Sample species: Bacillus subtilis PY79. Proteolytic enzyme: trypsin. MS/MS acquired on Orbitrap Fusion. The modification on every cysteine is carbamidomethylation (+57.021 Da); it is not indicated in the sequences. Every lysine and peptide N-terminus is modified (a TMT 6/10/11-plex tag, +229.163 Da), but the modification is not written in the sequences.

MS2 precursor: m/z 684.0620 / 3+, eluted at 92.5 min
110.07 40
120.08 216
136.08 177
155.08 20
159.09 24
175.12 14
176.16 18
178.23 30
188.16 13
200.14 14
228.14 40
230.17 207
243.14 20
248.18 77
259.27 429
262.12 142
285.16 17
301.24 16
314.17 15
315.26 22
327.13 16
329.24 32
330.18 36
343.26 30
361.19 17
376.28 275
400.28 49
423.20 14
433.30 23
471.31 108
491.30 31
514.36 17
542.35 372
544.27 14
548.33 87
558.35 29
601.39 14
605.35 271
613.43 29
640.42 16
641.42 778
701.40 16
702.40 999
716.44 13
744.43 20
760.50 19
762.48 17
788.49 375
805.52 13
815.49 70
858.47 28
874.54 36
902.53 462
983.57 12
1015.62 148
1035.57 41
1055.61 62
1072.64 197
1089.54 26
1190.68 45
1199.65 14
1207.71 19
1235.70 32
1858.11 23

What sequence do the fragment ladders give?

Neutral mass 2049.164 Da (precursor m/z 684.0620, 3+).

y ladder, starting at 19.018 for water plus a proton, read from the C-terminus:
y1 376.28: +357.26 = K(+229.16)
y2 491.30: +115.02 = D
y3 548.33: +57.03 = G
y4 605.35: +57.02 = G
y5 702.40: +97.05 = P
y6 815.49: +113.09 = L/I
y8 1035.57: +220.08 = maybe G + Y; order not shown
Last y ion to whole peptide (MH+): 1014.60 = residues not identified by this step

Start at 1.007 (a proton) and follow the b series from the N-terminus:
b1 329.24: +328.23 = V with the terminal +229.16
b2 400.28: +71.04 = A
b3 471.31: +71.03 = A
b4 542.35: +71.04 = A
b5 641.42: +99.07 = V
b6 788.49: +147.07 = F
b7 902.53: +114.04 = N
b8 1015.62: +113.09 = L/I
b9 1072.64: +57.02 = G
b10 1235.70: +163.06 = Y

It matches VAAAVFNLGYLPGGDK, which is 2049.166 Da by calculation. Caveat: nothing in these steps tells L from I.

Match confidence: almost certain, 99%
Ion assignments:
120.08,immonium F
136.08,immonium Y
155.08,int PG
200.14,int NL-CO
228.14,int NL
230.17,whole tag
262.12,int FN
285.16,int NLG
301.24,a1
327.13,int PGGD
329.24,b1
361.19,int VFN
376.28,y1
400.28,b2
471.31,b3
491.30,y2
514.36,a4
542.35,b4
548.33,y3
605.35,y4
613.43,a5
641.42,b5
702.40,y5
760.50,a6
788.49,b6
815.49,y6
874.54,a7
902.53,b7
1015.62,b8
1035.57,y8
1055.61,b9-NH3
1072.64,b9
1207.71,a10
1235.70,b10